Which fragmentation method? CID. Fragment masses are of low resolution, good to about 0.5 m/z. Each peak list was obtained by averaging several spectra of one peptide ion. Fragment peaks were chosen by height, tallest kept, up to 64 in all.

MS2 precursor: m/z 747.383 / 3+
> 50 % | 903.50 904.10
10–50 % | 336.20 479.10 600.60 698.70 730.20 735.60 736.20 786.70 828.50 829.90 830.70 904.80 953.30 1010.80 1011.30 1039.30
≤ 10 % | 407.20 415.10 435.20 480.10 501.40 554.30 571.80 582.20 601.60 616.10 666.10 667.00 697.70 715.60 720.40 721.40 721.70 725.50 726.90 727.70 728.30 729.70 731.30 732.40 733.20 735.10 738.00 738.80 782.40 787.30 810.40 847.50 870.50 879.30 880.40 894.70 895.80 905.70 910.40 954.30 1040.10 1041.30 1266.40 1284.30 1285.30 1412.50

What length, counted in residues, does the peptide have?
Number of residues: 19.

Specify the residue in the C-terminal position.
R (arginine).

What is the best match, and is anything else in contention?
1. YGDVFSLQMGWKPMVIVNR	99%

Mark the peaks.
y4 (501.40); y7 +PMV (828.50); y7^2 (415.10); y8^2 +K (479.10); y9^2 +W (571.80); y11^2 +MG (666.10); y12^2 +Q (730.20); y13^2 +L (786.70); y14^2 +S (829.90); y15^2 +F (903.50); y16^2 +V (953.30); y17^2 +D (1010.80); y18^2 +G (1039.30); b3 +YGD (336.20); b4 +V (435.20); b5 +F (582.20); b7 +SL (782.40); b8 +Q (910.40); b15^2 (870.50); a4 (407.20); y10^2 or y5 (600.60)

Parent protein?
Cytochrome P450 2D10 (Cyp2d10, P12939), residues 68 to 86.

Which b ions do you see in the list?
b3, b4, b5, b7, b8 and b15.